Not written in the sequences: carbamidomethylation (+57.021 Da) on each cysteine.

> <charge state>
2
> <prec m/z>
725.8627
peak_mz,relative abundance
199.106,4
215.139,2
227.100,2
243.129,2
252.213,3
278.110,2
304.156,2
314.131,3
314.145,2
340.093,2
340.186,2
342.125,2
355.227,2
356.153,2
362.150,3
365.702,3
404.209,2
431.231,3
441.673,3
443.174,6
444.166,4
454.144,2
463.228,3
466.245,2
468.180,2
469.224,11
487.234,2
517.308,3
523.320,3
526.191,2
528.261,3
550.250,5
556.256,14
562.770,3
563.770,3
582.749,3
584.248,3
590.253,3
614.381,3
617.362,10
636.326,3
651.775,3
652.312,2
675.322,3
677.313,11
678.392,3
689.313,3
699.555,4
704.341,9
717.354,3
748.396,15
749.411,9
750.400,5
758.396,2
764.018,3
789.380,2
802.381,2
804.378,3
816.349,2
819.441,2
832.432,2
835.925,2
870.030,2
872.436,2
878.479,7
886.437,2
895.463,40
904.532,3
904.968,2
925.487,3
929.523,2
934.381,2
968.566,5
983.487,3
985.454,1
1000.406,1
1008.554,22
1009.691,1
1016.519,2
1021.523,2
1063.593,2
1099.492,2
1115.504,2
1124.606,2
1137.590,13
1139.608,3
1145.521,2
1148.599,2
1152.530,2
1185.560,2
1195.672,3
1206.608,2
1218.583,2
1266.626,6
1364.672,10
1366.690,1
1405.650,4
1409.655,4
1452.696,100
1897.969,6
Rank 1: SPEELFMTVIER (prob. 0.99)
Molecular formula: C64H103N15O21S
Backbone bonds with an ion: 7 of 11
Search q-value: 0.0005
Protein match: Adenylate kinase 9 (Ak9, G3UYQ4)
Location: 273-284
Neutral mass: 1449.711 Da
Matched peaks: 304.16 is y2, 314.13 is b3, 365.70 is y6-H2O^2+, 443.17 is b4, 469.22 is int. PEEL, 528.26 is a5, 556.26 is b5, 617.36 is y5, 717.35 is p-NH3^2+, 748.40 is y6, 816.35 is b7-H2O, 895.46 is y7, 1008.55 is y8, 1137.59 is y9, 1266.63 is y10

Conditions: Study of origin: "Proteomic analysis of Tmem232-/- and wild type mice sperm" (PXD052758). Sample from Mus musculus. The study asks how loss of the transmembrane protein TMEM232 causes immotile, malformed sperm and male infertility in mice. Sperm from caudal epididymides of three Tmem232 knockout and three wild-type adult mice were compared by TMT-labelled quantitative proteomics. The sample: material: sperm from caudal epididymis; time: 8 weeks old; multiplexed genotypes: Tmem232 knockout and wild type. The digesting enzyme was trypsin. Acquisition was done on timsTOF Pro. The software merged each recognised isotope cluster into one peak at charge 1.